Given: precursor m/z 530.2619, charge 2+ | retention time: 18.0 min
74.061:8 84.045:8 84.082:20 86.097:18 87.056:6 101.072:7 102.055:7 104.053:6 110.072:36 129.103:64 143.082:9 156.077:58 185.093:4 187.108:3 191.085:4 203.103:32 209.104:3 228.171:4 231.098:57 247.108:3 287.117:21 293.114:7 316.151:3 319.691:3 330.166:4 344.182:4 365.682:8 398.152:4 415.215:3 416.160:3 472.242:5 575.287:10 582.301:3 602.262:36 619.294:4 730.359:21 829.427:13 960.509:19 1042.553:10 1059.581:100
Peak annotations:
y1: 156.077
y2: 287.117
y3: 416.160
y5: 602.262
y6: 730.359
y6++: 365.682
y7: 829.427
y7++: 415.215
b2: 231.098
b3: 330.166
y3-H2O: 398.152
a1: 74.061
a2: 203.103
internal SV: 187.108
internal VK: 228.171
internal SVE: 316.151
imm. E-H2O: 84.045
imm. K-NH3: 84.082
imm. E: 102.055
imm. M: 104.053
imm. H: 110.072
First choice: TEVKSVEMH (very high, 99%)
Modifications: none; Molecular formula: C44H74N12O16S; Monoisotopic mass: 1058.5066 Da; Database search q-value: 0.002; Neutral mass: 1058.509 Da; Residues the ladder does not order: T1-E2, S5-V6

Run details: The sample is from Homo sapiens. Conditions of this sample: material: ovarian tumor tissue; clinical group: high-grade serous ovarian carcinoma; extract: MHC class I immunoprecipitated peptides (W6/32). Which protease was used? None; the peptides were measured undigested. The instrument was Q Exactive HF.